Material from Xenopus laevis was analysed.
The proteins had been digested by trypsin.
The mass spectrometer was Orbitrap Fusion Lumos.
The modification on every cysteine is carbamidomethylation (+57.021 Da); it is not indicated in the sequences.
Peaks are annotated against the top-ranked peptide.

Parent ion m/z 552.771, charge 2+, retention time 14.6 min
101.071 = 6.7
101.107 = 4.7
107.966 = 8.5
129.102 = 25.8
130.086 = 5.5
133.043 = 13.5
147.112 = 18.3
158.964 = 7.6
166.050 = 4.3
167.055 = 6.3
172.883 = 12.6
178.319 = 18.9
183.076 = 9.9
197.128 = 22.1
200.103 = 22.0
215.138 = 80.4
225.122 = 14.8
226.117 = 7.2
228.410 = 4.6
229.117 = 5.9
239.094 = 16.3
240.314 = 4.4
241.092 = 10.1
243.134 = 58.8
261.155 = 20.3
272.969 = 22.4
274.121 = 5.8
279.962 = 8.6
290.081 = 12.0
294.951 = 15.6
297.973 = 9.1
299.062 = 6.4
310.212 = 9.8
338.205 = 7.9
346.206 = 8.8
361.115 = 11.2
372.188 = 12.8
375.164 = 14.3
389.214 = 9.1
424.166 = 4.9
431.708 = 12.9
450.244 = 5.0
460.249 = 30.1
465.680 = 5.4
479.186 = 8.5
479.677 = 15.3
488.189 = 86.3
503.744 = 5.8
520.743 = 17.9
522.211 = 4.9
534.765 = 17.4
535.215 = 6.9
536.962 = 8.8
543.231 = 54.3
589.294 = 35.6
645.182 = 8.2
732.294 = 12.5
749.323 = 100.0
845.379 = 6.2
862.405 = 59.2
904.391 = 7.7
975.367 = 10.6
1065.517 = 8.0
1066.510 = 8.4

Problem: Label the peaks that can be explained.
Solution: y_1 +K (147.112) | y_2 +N (261.155) | y_3 +Q (389.214) | y_4 +A (460.249) | y_5 +E (589.294) | y_6 +C (749.323) | y_6^2 (375.164) | y_7 +I (862.405) | y_7^2 (431.708) | b_2 +EL (243.134) | y_1-18 (129.102) | y_1-17 (130.086) | y_3-17 (372.188) | y_6-17 (732.294) | y_7-17 (845.379) | b_2-18 (225.122) | b_3-18 (338.205) | a_2 (215.138) | internal AQ (200.103) | internal IC (274.121) | internal CE (290.081) | internal CEA (361.115) | immonium Q (101.071) | immonium K (101.107) | immonium C(cam) (133.043)

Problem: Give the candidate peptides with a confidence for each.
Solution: ELICEAQNK, near certain

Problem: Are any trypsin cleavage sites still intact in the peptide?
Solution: None were missed.

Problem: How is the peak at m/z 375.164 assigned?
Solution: At m/z 375.164 the ion is y_6^2, which denotes the last 6 residues (CEAQNK), charge 2+.